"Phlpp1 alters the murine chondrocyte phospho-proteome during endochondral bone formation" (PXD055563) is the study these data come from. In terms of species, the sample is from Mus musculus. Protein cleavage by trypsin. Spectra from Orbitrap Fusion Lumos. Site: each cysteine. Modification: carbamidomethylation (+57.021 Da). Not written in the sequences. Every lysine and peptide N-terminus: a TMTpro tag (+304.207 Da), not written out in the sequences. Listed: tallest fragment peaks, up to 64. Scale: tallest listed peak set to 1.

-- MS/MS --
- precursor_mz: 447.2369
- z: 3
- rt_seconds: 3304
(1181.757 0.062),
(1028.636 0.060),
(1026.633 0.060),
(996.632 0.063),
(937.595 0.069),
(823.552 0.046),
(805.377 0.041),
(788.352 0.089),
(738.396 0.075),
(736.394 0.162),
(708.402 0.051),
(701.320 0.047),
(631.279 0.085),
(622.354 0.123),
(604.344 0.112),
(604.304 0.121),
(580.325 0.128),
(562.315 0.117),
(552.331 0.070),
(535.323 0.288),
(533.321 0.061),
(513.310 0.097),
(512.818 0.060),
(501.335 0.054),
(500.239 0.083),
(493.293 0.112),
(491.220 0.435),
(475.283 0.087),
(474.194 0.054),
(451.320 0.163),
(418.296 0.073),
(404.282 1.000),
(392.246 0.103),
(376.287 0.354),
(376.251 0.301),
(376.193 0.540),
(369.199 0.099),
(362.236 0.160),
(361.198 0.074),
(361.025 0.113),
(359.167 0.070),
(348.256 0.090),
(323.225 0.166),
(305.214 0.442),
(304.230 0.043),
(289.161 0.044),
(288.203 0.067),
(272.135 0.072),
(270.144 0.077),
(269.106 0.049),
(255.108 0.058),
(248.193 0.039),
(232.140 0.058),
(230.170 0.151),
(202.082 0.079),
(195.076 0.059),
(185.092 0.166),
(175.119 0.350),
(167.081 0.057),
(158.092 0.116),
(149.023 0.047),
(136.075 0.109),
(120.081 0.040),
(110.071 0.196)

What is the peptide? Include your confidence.
VMSNLDSNR 99%

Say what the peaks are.
mz,ion
175.119,y1
289.161,y2
376.193,y3
491.220,y4
604.304,y5
805.377,y7
404.282,b1
535.323,b2
622.354,b3
736.394,b4
158.092,y1-17
272.135,y2-17
359.167,y3-17
474.194,y4-17
701.320,y6-17
788.352,y7-17
604.344,b3-18
376.287,a1
708.402,a4
202.082,int. SN
305.214,tag ion

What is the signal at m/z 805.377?
mz=805.377; ion=y7; description=the last 7 residues (SNLDSNR), charge 1+

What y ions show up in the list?
y1, y2, y3, y4, y5 and y7.

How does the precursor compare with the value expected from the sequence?
+0.2 ppm, based on a calculated m/z of 447.2368.

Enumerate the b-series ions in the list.
b1, b2, b3 and b4.